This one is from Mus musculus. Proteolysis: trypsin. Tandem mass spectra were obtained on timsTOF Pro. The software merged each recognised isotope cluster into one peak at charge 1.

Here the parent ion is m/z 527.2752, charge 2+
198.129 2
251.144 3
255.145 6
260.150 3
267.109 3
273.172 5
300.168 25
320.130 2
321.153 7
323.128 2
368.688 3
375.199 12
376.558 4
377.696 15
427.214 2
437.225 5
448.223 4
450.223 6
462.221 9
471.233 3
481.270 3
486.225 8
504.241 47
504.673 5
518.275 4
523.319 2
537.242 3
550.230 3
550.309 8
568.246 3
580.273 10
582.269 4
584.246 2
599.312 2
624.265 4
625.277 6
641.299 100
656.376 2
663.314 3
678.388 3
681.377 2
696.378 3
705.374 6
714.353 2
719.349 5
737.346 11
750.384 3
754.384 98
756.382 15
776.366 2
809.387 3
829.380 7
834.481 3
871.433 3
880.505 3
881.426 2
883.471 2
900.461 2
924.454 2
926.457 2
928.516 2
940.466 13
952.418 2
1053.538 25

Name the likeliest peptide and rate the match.
LWLHEAER
Certainty: near certain, 99%

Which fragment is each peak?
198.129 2 n/a
251.144 3 n/a
255.145 6 n/a
260.150 3 n/a
267.109 3 internal HE
273.172 5 n/a
300.168 25 b2
320.130 2 n/a
321.153 7 y5^2+
323.128 2 n/a
368.688 3 y6-H2O^2+
375.199 12 y3
376.558 4 n/a
377.696 15 y6^2+
427.214 2 n/a
437.225 5 internal WLH
448.223 4 n/a
450.223 6 n/a
462.221 9 y7-NH3^2+
471.233 3 n/a
481.270 3 n/a
486.225 8 y4-H2O
504.241 47 y4
504.673 5 n/a
518.275 4 parent-H2O^2+
523.319 2 n/a
537.242 3 n/a
550.230 3 n/a
550.309 8 b4
568.246 3 n/a
580.273 10 n/a
582.269 4 n/a
584.246 2 n/a
599.312 2 n/a
624.265 4 y5-NH3
625.277 6 n/a
641.299 100 y5
656.376 2 n/a
663.314 3 n/a
678.388 3 n/a
681.377 2 n/a
696.378 3 n/a
705.374 6 n/a
714.353 2 n/a
719.349 5 n/a
737.346 11 y6-NH3
750.384 3 b6
754.384 98 y6
756.382 15 n/a
776.366 2 n/a
809.387 3 n/a
829.380 7 n/a
834.481 3 n/a
871.433 3 n/a
880.505 3 n/a
881.426 2 n/a
883.471 2 n/a
900.461 2 n/a
924.454 2 n/a
926.457 2 n/a
928.516 2 n/a
940.466 13 y7
952.418 2 n/a
1053.538 25 n/a

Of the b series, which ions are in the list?
b2, b4 and b6.

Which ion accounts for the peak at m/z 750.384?
Ion b6 is the peak at m/z 750.384: the first 6 residues (LWLHEA), charge 1+.

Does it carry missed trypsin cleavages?
Zero missed sites.